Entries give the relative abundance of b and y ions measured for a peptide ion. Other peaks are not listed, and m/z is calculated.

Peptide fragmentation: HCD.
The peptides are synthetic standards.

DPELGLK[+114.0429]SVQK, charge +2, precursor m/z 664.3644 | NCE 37
147.113/10%(y1) 213.087/48%(b2) 275.171/13%(y2) 342.130/100%(b3) 374.240/11%(y3)
408.751/2%(y6++) 437.261/1%(y7++) 455.214/8%(b4) 461.272/35%(y4) 493.803/1%(y8++)
512.235/11%(b5) 606.851/7%(y10++) 625.319/6%(b6) 703.410/28%(y5) 816.494/16%(y6)
867.457/1%(b7) 873.515/71%(y7) 986.599/29%(y8) 1115.642/11%(y9)

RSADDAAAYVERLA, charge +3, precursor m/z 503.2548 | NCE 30
203.139/3%(y2) 294.179/6%(y5++) 308.638/7%(b6++) 315.178/1%(b3) 344.156/10%(b7++)
359.240/13%(y3) 375.711/10%(y6++) 379.675/5%(b8++) 430.204/6%(b4) 488.283/78%(y4)
545.231/44%(b5) 587.351/100%(y5) 616.269/77%(b6) 653.313/9%(b12++) 687.306/85%(b7)
750.414/76%(y6) 758.343/71%(b8) 821.452/35%(y7) 892.489/5%(y8) 921.406/14%(b9)

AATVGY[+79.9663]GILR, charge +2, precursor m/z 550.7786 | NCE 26
143.081/7%(b2) 175.119/4%(y1) 244.129/18%(b3) 288.203/3%(y2) 343.198/3%(b4)
379.683/2%(y6++) 429.218/12%(y7++) 458.309/6%(y4) 479.742/20%(y8++) 515.260/3%(y9++)
701.338/9%(y5) 758.360/100%(y6) 857.428/24%(y7) 958.476/10%(y8)

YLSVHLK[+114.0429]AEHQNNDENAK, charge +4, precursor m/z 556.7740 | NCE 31
147.113/6%(y1) 218.150/3%(y2) 277.155/9%(b2) 332.193/2%(y3) 461.235/5%(y4)
466.707/2%(y8++) 535.237/4%(y9++) 542.261/2%(y13+++) 576.262/3%(y5) 587.947/42%(y14+++)
588.620/18%(b14+++) 599.758/1%(y10++) 620.970/8%(y15+++) 635.276/4%(y11++) 649.980/100%(y16+++)
687.675/56%(y17+++) 690.305/2%(y6) 756.345/15%(y12++) 804.348/10%(y7) 812.887/19%(y13++)
881.417/13%(y14++) 882.427/6%(b14++) 932.407/5%(y8) 1069.466/1%(y9)

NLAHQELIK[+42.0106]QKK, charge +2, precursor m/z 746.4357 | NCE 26
147.113/9%(y1) 228.134/23%(b2) 275.208/19%(y2) 299.171/23%(b3) 403.266/7%(y3)
436.230/31%(b4) 564.289/20%(b5) 573.372/30%(y4) 597.354/93%(y9++) 632.872/100%(y10++)
673.383/6%(b11++) 686.456/8%(y5) 689.414/20%(y11++) 693.331/18%(b6) 799.540/7%(y6)
806.416/16%(b7) 919.500/33%(b8) 928.583/24%(y7) 1056.641/51%(y8) 1089.605/17%(b9)
1193.700/34%(y9) 1217.664/22%(b10) 1264.737/21%(y10) 1345.759/7%(b11)

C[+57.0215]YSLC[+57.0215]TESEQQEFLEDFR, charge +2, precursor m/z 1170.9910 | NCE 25
175.119/21%(y1) 322.187/58%(y2) 324.101/45%(b2) 411.133/67%(b3) 437.214/50%(y3)
524.217/11%(b4) 566.257/62%(y4) 679.341/56%(y5) 684.248/8%(b5) 826.409/67%(y6)
914.338/11%(b7) 955.452/55%(y7) 965.928/12%(y15++) 1083.510/61%(y8) 1130.413/10%(b9)
1211.569/50%(y9) 1258.471/8%(b10) 1340.612/44%(y10) 1427.644/100%(y11) 1515.573/10%(b12)
1556.686/48%(y12) 1657.734/67%(y13) 1775.725/8%(b14) 1817.765/49%(y14) 1930.849/20%(y15)